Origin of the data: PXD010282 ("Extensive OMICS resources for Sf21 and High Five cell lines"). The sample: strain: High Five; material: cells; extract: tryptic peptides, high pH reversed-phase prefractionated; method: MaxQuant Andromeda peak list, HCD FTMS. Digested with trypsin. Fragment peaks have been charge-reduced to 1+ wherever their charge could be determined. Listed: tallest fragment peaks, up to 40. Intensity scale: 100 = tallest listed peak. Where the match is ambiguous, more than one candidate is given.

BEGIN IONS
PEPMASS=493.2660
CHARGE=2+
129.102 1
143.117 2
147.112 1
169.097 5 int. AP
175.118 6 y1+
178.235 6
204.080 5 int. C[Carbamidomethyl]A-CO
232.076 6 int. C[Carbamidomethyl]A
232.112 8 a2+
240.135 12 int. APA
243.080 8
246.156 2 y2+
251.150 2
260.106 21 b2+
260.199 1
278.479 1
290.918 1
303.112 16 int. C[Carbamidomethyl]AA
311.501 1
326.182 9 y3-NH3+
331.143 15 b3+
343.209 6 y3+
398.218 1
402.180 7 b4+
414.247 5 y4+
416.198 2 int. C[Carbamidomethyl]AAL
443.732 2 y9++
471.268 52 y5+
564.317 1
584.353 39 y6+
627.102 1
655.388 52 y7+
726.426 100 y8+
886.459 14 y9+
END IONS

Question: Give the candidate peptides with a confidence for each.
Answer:
1. VC[Carbamidomethyl]AALGAPAR [99%]

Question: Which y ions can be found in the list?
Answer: y1, y2, y3, y4, y5, y6, y7, y8 and y9.